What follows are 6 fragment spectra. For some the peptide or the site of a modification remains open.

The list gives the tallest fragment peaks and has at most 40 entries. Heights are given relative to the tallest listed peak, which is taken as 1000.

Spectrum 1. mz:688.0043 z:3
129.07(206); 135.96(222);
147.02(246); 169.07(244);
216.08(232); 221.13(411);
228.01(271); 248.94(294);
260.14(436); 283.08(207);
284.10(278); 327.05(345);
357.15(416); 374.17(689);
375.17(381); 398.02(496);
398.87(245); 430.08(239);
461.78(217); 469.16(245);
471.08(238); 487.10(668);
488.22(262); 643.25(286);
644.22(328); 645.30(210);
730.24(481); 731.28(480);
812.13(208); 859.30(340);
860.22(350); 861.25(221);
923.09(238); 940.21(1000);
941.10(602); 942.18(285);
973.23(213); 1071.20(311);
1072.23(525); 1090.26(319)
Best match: not identified

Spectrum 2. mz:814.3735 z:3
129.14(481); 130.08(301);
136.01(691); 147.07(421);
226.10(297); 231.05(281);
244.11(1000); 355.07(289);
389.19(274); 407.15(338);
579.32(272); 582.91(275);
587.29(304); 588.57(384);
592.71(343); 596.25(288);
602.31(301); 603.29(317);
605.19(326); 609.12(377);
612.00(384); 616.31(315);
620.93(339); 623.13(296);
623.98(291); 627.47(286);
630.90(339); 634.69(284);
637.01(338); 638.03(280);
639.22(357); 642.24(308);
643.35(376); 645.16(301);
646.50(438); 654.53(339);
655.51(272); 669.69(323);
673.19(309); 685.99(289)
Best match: no confident match

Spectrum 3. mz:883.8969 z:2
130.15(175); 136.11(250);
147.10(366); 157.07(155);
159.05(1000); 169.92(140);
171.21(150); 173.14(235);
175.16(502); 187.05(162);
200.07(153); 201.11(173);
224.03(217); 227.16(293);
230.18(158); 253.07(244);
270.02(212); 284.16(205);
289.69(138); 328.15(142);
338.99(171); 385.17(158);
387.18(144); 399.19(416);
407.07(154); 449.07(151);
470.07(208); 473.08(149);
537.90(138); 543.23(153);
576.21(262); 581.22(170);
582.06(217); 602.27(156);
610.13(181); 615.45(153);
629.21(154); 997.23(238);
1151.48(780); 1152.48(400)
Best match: unknown

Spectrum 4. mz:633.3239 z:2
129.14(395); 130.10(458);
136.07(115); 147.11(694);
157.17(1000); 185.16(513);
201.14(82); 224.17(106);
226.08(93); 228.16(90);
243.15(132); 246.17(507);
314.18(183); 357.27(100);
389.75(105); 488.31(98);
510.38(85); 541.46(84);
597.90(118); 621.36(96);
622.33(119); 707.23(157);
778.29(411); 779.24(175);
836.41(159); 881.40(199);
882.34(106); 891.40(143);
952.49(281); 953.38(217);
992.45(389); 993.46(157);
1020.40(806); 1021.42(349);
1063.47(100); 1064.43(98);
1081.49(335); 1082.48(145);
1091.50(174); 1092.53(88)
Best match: ALEVTES(+79.97)PLVK (confidence 0.70) / ALEVT(+79.97)ESPLVK (confidence 0.25)
Protein match: Sterol regulatory element-binding protein 2 (Srebf2, Q3U1N2)
Protein positions: 897-907
Fragment matches (top candidate): 157.17 is a2; 1020.40 is b9; 147.11 is y1; 185.16 is b2; 246.17 is y2; 130.10 is y1-NH3; 129.14 is y1-H2O; 1021.42 is b9 iso1; 1081.49 is y9; 952.49 is y8; 953.38 is y8 iso1; 314.18 is b3; 1091.50 is a10; 836.41 is y7-NH3; 1082.48 is y9 iso1; 597.90 is y10²⁺; 1063.47 is y9-H2O; 228.16 is y2-H2O; 541.46 is y9²⁺

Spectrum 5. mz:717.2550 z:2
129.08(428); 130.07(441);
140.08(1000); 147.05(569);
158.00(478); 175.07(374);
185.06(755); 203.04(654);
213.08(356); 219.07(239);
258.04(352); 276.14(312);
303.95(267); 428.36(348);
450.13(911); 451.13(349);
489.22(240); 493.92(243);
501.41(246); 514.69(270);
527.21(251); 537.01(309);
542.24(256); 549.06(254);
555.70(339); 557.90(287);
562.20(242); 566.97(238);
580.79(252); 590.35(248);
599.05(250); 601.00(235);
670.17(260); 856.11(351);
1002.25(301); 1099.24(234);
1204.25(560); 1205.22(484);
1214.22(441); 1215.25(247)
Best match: unassigned

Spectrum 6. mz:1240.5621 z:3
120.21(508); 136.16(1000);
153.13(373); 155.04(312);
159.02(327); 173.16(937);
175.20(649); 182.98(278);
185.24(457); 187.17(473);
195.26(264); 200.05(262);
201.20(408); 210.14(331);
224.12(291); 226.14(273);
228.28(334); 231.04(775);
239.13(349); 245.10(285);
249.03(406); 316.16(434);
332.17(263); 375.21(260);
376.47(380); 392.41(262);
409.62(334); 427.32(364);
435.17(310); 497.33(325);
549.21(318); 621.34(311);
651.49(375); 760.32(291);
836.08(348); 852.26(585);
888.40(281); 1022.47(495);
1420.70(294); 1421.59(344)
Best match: unassigned

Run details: Species sampled: Mus musculus. Acquired on Orbitrap Fusion Lumos. MS2 resolution: low (0.5 m/z tolerance).